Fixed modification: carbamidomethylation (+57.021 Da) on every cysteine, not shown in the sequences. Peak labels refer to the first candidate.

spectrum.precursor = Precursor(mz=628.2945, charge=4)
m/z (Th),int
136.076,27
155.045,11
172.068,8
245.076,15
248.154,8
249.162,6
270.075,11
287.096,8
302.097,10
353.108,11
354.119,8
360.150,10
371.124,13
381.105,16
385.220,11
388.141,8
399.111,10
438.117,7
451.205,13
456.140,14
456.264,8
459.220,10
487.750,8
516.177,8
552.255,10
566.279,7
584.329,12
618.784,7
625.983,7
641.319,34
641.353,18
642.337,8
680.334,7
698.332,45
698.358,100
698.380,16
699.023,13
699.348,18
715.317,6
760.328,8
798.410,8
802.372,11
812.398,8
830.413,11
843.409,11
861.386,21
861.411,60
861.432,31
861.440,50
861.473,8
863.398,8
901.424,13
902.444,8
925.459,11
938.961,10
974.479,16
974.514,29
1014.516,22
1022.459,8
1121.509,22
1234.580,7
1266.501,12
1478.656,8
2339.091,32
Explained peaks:
mz,ion
385.220,y3 +HTK
456.264,y4 +A
698.358,y8
861.432,y9 +Y
974.514,y10 +I
487.750,y10^2+
902.444,y17^2+
699.023,y20^3+ +GYA
2339.091,y22 +DE
287.096,b3 +GND
680.334,y8-H2O
843.409,y9-H2O
155.045,b2-NH3
270.075,b3-NH3
399.111,b4-NH3
456.140,b5-NH3
760.328,b14-NH3^2+
302.097,int DEG
136.076,Imm-Y
Interpretation: GNDEGYAENKPDFVIYGGGAAHTK
Conf.: fairly confident
Modifications: none
Monoisotopic mass: 2509.1510 Da
Precursor error: -0.8 ppm
Bonds covered: 9 of 23
Source protein: Acid sphingomyelinase phosphodiesterase 3a (D915_005499, A0A4E0RSZ7)
Residues: 67-90
Taxon: Fasciola hepatica
Neutral mass: 2509.149 Da
Order not fixed by the main ion series: G1-N2, G5-A7, E8-V14, G17-A20, H22-K24

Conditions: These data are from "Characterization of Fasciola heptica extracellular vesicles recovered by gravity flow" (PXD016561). Sample organism: Fasciola hepatica. Recorded for this sample: material: extracellular vesicles from excretory-secretory products; time: adult stage, 5 h culture; extract: gravity flow dialysis isolation. The proteins underwent trypsin digestion.